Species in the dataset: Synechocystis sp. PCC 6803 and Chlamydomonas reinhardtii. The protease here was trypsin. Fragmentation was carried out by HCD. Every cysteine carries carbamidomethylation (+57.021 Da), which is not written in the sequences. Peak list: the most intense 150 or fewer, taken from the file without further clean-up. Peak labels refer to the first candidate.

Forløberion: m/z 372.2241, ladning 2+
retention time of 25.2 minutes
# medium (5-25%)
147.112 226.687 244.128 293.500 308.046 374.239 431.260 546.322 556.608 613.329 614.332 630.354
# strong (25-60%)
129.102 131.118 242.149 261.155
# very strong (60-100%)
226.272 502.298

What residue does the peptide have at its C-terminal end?
It is lysine (K).

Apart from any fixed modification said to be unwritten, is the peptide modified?
No modification to report.

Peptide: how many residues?
Residue count: 7.

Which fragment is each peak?
147.112 (y1 +K), 261.155 (y2 +N), 374.239 (y3 +I), 431.260 (y4 +G), 502.298 (y5 +A), 630.354 (y6 +Q), 242.149 (b2 +LQ), 129.102 (y1-18), 244.128 (y2-17), 613.329 (y6-17), 614.332 (y6-17 iso1)

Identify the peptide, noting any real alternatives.
LQAGINK
Confidence: near certain, 99%